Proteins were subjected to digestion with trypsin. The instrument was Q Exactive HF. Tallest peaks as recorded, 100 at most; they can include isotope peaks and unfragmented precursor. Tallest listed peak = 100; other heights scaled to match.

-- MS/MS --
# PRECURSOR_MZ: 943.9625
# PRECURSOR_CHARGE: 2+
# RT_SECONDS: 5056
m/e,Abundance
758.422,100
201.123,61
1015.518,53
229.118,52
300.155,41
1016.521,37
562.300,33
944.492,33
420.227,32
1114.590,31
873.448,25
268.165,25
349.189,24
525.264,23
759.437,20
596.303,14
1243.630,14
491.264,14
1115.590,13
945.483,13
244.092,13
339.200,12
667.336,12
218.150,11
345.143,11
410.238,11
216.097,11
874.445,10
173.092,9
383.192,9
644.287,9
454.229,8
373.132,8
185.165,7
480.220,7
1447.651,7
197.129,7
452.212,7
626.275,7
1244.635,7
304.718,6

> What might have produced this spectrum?
DLATNEEVAADPVAAAMAK - very strong, 99%

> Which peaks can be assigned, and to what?
internal AT (173.09); internal PV (197.13); a2 (201.12); internal TN (216.10); y2 (218.15); b2 (229.12); internal NE (244.09); internal PVA (268.17); b3 (300.16); internal PVAA (339.20); y3 (349.19); internal NEE (373.13); b4-H2O (383.19); internal PVAAA (410.24); y4 (420.23); y5 (491.26); y6 (562.30); b6-H2O (626.28); b6 (644.29); y8 (758.42); y9 (873.45); y9 13C (874.45); y11 (1015.52); y11 13C (1016.52); y12 (1114.59); y12 13C (1115.59); y13 (1243.63); y13 13C (1244.64)

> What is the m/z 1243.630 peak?
The annotation at m/z 1243.630 is y13, which stands for the last 13 residues (EVAADPVAAAMAK), charge 1+.

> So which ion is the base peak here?
At m/z 758.422: y8, corresponding to the last 8 residues (PVAAAMAK), charge 1+.